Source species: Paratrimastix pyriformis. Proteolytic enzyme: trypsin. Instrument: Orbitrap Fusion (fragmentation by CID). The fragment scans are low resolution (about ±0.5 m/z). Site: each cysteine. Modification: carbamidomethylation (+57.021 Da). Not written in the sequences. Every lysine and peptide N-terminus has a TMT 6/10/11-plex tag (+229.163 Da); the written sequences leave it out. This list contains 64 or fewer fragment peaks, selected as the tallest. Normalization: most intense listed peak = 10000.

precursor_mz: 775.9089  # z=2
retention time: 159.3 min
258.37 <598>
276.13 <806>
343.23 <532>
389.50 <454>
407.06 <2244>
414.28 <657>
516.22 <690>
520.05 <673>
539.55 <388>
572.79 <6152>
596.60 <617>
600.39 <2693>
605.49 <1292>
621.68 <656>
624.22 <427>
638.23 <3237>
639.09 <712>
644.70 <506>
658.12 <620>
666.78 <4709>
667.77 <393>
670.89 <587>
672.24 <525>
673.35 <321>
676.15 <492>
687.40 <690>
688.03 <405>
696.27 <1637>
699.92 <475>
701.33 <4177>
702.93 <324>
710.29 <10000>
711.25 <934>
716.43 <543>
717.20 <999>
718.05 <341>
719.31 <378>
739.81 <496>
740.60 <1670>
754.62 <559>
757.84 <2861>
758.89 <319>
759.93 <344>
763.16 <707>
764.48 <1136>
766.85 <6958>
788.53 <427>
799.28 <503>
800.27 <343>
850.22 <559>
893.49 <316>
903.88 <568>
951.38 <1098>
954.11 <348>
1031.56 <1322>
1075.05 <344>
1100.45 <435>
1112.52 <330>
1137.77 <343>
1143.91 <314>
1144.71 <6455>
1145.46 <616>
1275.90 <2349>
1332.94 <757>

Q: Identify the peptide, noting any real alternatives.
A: LAWTSDQIMGSL
Assignment confidence: firm, 99%

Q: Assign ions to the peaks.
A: y3 276.13; y4 407.06; y9 951.38; b1 343.23; b2 414.28; b3 600.39; b4 701.33; b5 788.53; b7 1031.56; b8 1144.71; b9 1275.90; parent-H2O^2+ 766.85

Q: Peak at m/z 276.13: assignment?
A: It is y3 at m/z 276.13: the last 3 residues (GSL), charge 1+.